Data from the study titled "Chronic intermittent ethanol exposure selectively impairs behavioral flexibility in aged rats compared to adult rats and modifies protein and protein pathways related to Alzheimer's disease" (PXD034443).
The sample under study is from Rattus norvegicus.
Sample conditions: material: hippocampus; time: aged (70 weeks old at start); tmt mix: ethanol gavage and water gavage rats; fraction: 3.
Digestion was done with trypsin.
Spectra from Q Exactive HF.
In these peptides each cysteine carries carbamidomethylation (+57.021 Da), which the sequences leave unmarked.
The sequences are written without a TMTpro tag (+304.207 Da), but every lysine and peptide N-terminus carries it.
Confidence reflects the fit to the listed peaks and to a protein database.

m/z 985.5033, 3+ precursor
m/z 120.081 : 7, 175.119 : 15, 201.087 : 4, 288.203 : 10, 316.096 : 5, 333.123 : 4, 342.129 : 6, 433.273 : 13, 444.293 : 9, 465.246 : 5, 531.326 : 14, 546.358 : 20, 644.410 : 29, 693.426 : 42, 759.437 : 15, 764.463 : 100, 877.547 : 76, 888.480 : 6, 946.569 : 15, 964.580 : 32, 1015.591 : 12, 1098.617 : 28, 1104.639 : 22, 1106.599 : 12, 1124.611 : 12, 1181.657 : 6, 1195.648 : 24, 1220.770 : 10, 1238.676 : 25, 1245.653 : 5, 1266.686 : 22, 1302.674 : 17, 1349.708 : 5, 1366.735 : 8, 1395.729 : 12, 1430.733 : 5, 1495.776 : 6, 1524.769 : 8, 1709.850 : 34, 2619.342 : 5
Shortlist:
- QLFALSCAAEEQGM[Oxidation]LPEDLSGVIR (99%)
Mods: oxidation on M14; Elemental formula: C121[13C]7H209N31[15N]2O42S2; Intensity explained: 91%; Bond coverage: 21 of 23; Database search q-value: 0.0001; Source protein: Guanine nucleotide-binding protein G(i) subunit alpha-2 (Gnai2, P04897); Order not fixed by the main ion series: L15-P16, G21-V22
Assigned peaks: 764.463: b(4) | 877.547: b(5) | 693.426: b(3) | 1709.850: b(13) | 964.580: b(6) | 644.410: y(6) | 1098.617: y(10) | 1238.676: y(12)-64 | 1195.648: b(8) | 1266.686: b(9) | 546.358: b(2) | 1302.674: y(12) | 946.569: b(6)-18 | 759.437: y(7) | 175.119: y(1) | 531.326: y(5) | 433.273: b(1) | 1395.729: b(10) | 1124.611: b(7) | 1106.599: b(7)-18 | 288.203: y(2) | 444.293: y(4) | 1366.735: y(13)-64 | 1524.769: b(11) | 120.081: imm F | 888.480: y(8) | 1495.776: y(14)-64 | 1181.657: y(11)-64 | 342.129: int PED | 1430.733: y(13) | 1245.653: y(11) | 201.087: int AE | 333.123: int QGM[Oxidation]